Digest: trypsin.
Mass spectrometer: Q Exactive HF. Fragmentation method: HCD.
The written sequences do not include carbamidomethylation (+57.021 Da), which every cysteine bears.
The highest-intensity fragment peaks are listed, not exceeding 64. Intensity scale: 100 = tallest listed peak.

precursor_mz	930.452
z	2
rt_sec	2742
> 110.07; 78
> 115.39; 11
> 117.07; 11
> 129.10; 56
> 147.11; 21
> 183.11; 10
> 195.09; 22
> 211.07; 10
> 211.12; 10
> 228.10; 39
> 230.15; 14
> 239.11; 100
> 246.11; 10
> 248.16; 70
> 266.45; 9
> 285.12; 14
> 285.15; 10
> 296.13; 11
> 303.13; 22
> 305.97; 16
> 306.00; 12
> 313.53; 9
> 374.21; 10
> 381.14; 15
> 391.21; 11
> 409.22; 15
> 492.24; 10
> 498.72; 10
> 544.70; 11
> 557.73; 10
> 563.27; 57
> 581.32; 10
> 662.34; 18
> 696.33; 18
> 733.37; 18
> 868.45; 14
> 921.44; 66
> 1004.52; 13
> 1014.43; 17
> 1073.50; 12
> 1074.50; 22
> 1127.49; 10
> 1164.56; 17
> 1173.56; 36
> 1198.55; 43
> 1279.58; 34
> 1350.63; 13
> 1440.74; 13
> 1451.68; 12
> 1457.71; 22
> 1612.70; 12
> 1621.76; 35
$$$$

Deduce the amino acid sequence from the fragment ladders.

Given a precursor m/z of 930.452 and a charge of 2+, the neutral mass equals 1858.889 Da.

y ladder as read from the C-terminus, with water plus a proton (19.018) as the base:
y1 147.11: +128.09 = K
y2 248.16: +101.05 = T
y4 492.24: +244.08 = a gap, perhaps D + E, or M(+15.99) + P
y5 563.27: +71.03 = A
y6 662.34: +99.07 = V
y7 733.37: +71.03 = A
y(n) 1004.52: +271.15 = a gap (residues unknown)
y(n) 1164.56: +160.04 = C(+57.02)
y(n) 1279.58: +115.02 = D
y(n) 1350.63: +71.05 = A
y(n) 1451.68: +101.05 = T
From the final y ion to the full peptide (MH+): 408.22 = a gap (residues unknown)

From a start of one proton (1.007), the b ions read from the N-terminal end:
b2 239.11: +238.10 = a gap, perhaps H + T
b3 296.13: +57.02 = G
b4 409.22: +113.09 = L/I
b(n) 696.33: +287.11 = a gap, perhaps T + W
b(n) 1014.43: +318.10 = a gap (residues unknown)
b(n) 1198.55: +184.12 = a gap, perhaps A + L/I

b 1014.43 plus y 1004.52 differs from the neutral mass plus two protons by 158.05 = a gap (residues unknown)
b 1014.43 plus y 733.37 differs from the neutral mass plus two protons by 113.10 = L/I

So far the sequence reads [238.10]GLTADC[158.05]LAVA[244.08]TK, with masses in place of the unread parts. L stands for leucine or isoleucine, which have the same mass.

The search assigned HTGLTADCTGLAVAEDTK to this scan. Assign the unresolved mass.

Gap 238.10 -> HT (238.107)
Gap 158.05 -> TG (158.069)
Gap 244.08 -> ED (244.070)
Total: 1858.873 Da calculated, 1858.889 Da from the precursor.

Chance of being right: 90%
Explained peaks: b_2 239.11; H immonium 110.07; y_2 248.16; precursor-18^2+ 921.44; y_5 563.27; y_1-18 129.10; b_12 1198.55; y_16 1621.76; y_12 1279.58; y_1 147.11; y_6 662.34; y_7 733.37; b_7 696.33; y_11 1164.56; b_10 1014.43; b_4 409.22; y_2-18 230.15; y_13 1350.63; y_10 1004.52; y_14 1451.68; b_16 1612.70; b_4-18 391.21; b_3 296.13; a_2 211.12; b_10-18^2+ 498.72; b_11 1127.49; y_4 492.24